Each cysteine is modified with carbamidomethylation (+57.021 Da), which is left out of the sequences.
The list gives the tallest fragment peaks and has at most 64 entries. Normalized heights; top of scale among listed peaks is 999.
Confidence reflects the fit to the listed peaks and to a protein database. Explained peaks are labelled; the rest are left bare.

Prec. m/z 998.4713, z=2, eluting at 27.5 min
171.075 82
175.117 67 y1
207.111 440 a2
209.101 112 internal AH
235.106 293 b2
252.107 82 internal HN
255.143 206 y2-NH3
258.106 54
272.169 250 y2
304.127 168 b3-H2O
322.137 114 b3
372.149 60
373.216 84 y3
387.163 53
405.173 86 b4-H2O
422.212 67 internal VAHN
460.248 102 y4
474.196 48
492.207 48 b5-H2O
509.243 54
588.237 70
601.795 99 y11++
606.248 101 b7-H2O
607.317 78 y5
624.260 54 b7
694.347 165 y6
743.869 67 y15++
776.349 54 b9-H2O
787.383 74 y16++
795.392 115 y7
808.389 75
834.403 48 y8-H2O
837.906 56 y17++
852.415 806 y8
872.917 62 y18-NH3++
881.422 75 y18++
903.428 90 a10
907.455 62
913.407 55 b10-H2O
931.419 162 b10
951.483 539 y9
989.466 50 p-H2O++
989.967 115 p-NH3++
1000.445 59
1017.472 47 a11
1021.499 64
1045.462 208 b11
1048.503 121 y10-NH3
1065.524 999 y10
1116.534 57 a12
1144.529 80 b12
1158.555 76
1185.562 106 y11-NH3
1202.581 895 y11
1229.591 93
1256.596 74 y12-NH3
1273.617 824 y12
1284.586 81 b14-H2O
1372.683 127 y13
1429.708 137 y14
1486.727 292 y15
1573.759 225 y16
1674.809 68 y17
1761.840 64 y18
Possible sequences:
1. SFSTSGGVAHNVGTSFSTPR 0.99
Chemical formula: C85H130N26O30; Calculated monoisotopic mass: 1994.9446 Da; Explained intensity: 92%; Cleavages seen: 18 of 19; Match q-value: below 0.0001; Residues the ladder does not order: S1-F2

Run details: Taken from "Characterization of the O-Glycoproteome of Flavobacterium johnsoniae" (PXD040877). organism=Flavobacterium johnsoniae UW101. Sample details: strain: UW101; material: soluble fraction; extract: SDS-PAGE gel bands, trypsin digest. Peptides were produced with trypsin as the protease. What were the spectra measured on? Orbitrap Fusion Lumos.